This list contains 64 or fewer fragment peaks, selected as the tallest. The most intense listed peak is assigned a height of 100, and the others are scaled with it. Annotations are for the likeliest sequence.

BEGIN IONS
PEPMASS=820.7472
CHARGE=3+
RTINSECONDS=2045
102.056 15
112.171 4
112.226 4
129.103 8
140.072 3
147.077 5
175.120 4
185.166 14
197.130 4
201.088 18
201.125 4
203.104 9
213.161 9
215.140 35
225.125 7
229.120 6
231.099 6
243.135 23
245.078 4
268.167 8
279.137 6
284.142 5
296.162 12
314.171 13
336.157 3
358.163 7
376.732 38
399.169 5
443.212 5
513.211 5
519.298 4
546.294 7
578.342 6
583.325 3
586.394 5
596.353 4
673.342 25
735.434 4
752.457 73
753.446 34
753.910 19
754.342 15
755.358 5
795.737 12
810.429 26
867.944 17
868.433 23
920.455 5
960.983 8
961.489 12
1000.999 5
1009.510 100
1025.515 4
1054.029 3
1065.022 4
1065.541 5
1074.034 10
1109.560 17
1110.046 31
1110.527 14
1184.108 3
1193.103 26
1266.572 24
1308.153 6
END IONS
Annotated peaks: 102.056 [a1] | 175.120 [y1] | 197.130 [int PV] | 201.088 [int AE] | 215.140 [a2] | 225.125 [b2-H2O] | 243.135 [b2] | 268.167 [int APV] | 284.142 [int PW] | 296.162 [b3-H2O] | 314.171 [b3] | 376.732 [y7^2] | 399.169 [int PWD] | 443.212 [b4] | 513.211 [int PWDN] | 519.298 [y10^2] | 578.342 [int PGAPVR] | 583.325 [y11^2] | 735.434 [y7-NH3] | 752.457 [y7] | 810.429 [y15^2] | 867.944 [y16^2] | 960.983 [y17^2] | 961.489 [y17^2 isotope] | 1000.999 [y18-NH3^2] | 1009.510 [y18^2] | 1065.022 [y19-H2O^2] | 1074.034 [y19^2] | 1109.560 [y20^2]
Top candidate: ELAEPWDNPGWQLGDPGAPVRR - 90%
Mass error: +8.8 ppm; Intensity explained: 58%; Protein: GTP cyclohydrolase 1 type 2 homolog (SAMN02745219_03360, A0A1M6M826); Termini: one end was not made by the enzyme

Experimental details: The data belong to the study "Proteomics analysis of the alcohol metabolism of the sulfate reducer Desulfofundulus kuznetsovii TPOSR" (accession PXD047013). Sampled organism(s): Desulfofundulus sp. TPOSR. Recorded for this sample: strain: TPOSR (DSM 110707); genome: GCF_011393055.1; material: cells; time: mid-exponential phase. Proteolysis: trypsin. Which instrument and fragmentation? Orbitrap Exploris 480 and HCD.